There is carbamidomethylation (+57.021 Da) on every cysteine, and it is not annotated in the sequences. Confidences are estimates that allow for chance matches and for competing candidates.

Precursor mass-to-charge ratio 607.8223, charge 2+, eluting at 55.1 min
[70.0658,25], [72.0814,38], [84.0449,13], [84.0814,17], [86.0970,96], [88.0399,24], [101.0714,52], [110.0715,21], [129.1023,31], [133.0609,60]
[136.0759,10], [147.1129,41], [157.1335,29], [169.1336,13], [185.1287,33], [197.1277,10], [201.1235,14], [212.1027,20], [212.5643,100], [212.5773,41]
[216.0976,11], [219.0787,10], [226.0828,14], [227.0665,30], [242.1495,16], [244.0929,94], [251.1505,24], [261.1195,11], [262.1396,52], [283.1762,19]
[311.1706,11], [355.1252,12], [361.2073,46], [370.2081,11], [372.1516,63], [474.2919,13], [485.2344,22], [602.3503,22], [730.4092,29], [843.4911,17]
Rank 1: DQQLQQIVDK (prob. 99%)
Modifications: none; Chemical formula: C51H87N15O19; Precursor error: -0.2 ppm; Intensity explained: 63%; Bond coverage: 8 of 9; Observed mass: 1213.630 Da
Matched peaks:
y1: 147.11
y2: 262.14
y3: 361.21
y4: 474.29
y5: 602.35
y6: 730.41
y7: 843.49
b2: 244.09
b3: 372.15
b4: 485.23
y1-H2O: 129.10
b2-H2O: 226.08
b2-NH3: 227.07
b3-NH3: 355.13
a1: 88.04
a2: 216.10
int(QL): 242.15
int(QQL): 370.21
Imm-V: 72.08
Imm-Q-NH3: 84.04
Imm-K-NH3: 84.08
Imm-L/I: 86.10
Imm-Q: 101.07

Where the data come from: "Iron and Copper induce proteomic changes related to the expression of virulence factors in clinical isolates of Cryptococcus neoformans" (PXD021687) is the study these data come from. The biological material was derived from Cryptococcus neoformans VNI. Experimental condition: strain: clinical isolate 2807 (VNI); material: cytoplasmic protein extract of yeast cells; medium: minimal medium. Proteins were digested with trypsin. The data come from Q Exactive HF.